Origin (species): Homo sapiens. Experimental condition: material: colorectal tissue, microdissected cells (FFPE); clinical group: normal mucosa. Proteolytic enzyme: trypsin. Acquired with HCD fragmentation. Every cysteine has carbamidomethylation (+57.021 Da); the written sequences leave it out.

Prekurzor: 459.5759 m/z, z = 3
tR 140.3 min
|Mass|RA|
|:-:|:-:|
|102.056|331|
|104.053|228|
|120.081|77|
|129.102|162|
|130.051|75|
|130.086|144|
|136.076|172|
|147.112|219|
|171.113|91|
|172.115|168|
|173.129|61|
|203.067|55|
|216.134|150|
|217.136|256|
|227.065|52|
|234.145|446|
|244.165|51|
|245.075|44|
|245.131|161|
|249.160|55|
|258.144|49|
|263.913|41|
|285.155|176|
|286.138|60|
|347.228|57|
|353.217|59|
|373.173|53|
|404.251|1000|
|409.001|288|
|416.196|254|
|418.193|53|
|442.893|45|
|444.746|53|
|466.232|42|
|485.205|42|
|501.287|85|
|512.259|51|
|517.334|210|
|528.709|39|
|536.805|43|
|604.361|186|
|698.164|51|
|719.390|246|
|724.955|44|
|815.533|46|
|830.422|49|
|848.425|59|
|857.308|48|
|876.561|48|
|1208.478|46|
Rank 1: MLNGLEDSIGLSK (prob. 99%)
Chemical formula: C58H101N15O21S; Calculated monoisotopic mass: 1375.7017 Da; Precursor error: +3.0 ppm; Matched intensity: 73%; Source protein: Leucine-rich PPR motif-containing protein, mitochondrial (LRPPRC, P42704); Residues: 1164-1176; Order not fixed by the main ion series: M1-L2, N3-G4
Identified fragments: 147.112 -> y1, 234.145 -> y2, 347.228 -> y3, 404.251 -> y4, 517.334 -> y5, 604.361 -> y6, 719.390 -> y7, 848.425 -> y8, 245.131 -> b2, 416.196 -> b4, 129.102 -> y1-H2O, 130.086 -> y1-NH3, 216.134 -> y2-H2O, 830.422 -> y8-H2O, 512.259 -> b5-NH3, 217.136 -> a2, 171.113 -> GL internal, 203.067 -> DS internal, 227.065 -> ED-H2O internal, 245.075 -> ED internal, 258.144 -> SIG internal, 285.155 -> LNG internal, 373.173 -> DSIG internal, 102.056 -> imm. E, 104.053 -> imm. M